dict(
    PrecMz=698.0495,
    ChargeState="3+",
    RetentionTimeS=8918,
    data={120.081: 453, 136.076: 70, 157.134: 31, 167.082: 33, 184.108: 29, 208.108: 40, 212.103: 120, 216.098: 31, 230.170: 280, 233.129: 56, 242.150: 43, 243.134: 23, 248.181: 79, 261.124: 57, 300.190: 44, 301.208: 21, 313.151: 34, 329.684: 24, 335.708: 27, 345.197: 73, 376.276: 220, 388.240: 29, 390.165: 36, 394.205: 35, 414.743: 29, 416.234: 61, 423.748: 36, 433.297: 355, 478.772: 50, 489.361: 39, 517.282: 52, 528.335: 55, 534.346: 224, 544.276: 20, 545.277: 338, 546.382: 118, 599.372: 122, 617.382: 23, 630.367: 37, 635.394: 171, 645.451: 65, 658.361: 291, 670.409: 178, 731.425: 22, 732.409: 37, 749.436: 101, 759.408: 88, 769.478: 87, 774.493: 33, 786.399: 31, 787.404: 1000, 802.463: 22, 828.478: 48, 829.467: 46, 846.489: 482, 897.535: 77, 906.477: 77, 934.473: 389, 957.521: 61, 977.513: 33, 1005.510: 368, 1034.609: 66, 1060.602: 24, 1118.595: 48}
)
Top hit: [+229.1629]-DAELEFAIQPNTTGK[+229.1629]
Certainty: near certain, 99%
Other possibilities: none close
Modifications: a TMT 6/10/11-plex tag on the N-terminus and a TMT 6/10/11-plex tag on K15; Precursor error: +0.6 ppm; Bond coverage: 14 of 14; Specificity: one end was not made by the enzyme
Ion assignments: 787.40 [b5] | 846.49 [y6] | 120.08 [imm F] | 934.47 [b6] | 1005.51 [b7] | 433.30 [y2] | 545.28 [b3] | 658.36 [b4] | 230.17 [tag ion] | 534.35 [y3] | 376.28 [y1] | 635.39 [y4] | 212.10 [internal PN] | 749.44 [y5] | 759.41 [a5] | 906.48 [a6] | 345.20 [b1] | 416.23 [b2] | 957.52 [y7-NH3] | 517.28 [a3] | 478.77 [y7-H2O^2] | 828.48 [y6-H2O] | 1118.60 [b8] | 829.47 [y6-NH3] | 242.15 [internal IQ] | 630.37 [a4] | 732.41 [y5-NH3] | 423.75 [y6^2] | 313.15 [internal PNT] | 977.51 [a7] | 216.10 [internal NT] | 388.24 [a2] | 184.11 [internal PN-CO] | 414.74 [y6-H2O^2] | 617.38 [y4-H2O] | 243.13 [internal EL] | 731.43 [y5-H2O]

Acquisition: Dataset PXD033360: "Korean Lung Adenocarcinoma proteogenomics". Taxonomy: Homo sapiens. Conditions of this sample: material: lung tissue; clinical group: never-smoker lung adenocarcinoma without EGFR or ALK alteration; extract: tryptic peptides, high-pH reversed-phase fraction, global proteome; fraction: 5. Proteolysis was carried out with trypsin. Setup: Q Exactive, HCD.